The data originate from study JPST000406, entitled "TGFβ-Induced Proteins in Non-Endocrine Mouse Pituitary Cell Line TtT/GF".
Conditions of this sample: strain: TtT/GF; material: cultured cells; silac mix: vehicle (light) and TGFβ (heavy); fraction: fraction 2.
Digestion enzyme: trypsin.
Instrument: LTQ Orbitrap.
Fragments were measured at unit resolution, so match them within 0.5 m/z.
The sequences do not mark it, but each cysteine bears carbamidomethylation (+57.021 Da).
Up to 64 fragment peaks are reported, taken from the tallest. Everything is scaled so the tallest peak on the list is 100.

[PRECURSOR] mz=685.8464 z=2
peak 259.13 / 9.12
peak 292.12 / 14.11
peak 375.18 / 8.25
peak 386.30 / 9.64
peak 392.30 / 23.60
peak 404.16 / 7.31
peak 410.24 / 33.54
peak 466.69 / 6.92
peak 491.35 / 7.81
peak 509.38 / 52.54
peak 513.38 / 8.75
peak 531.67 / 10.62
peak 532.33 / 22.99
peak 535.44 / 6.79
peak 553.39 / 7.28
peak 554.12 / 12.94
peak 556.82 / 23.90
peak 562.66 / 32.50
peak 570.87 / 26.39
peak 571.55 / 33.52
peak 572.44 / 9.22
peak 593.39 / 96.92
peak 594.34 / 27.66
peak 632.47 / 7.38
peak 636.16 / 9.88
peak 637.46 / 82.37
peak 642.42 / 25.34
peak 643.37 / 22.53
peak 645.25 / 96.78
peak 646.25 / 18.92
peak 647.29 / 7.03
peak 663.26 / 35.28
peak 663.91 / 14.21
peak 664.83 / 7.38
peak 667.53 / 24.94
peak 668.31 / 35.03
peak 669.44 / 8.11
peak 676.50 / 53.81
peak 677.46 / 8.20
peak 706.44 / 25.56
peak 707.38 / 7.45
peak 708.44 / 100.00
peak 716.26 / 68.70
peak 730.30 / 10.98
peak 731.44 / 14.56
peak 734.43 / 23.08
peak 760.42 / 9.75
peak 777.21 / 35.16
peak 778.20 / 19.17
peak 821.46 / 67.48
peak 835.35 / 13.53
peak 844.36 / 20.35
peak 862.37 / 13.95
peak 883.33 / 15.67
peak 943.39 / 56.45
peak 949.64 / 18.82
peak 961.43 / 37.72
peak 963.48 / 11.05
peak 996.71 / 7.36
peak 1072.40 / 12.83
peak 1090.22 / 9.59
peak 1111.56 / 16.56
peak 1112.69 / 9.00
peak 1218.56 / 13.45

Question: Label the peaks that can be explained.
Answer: y3 = 410.24; y4 = 509.38; y5 = 637.46; y6 = 708.44; y7 = 821.46; y8 = 949.64; y9(2+) = 556.82; b2 = 259.13; b5 = 663.26; b6 = 734.43; b7 = 862.37; b8 = 961.43; b10 = 1218.56; y3-H2O = 392.30; y4-H2O = 491.35; b3-H2O = 404.16; b4-H2O = 532.33; b5-H2O = 645.25; b6-H2O = 716.26; b7-H2O = 844.36; b8-H2O = 943.39; b9-H2O = 1072.40; precursor-H2O(2+) = 676.50

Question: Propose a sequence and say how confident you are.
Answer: EEYQLAQVEQK[Label:13C(6)] [0.99]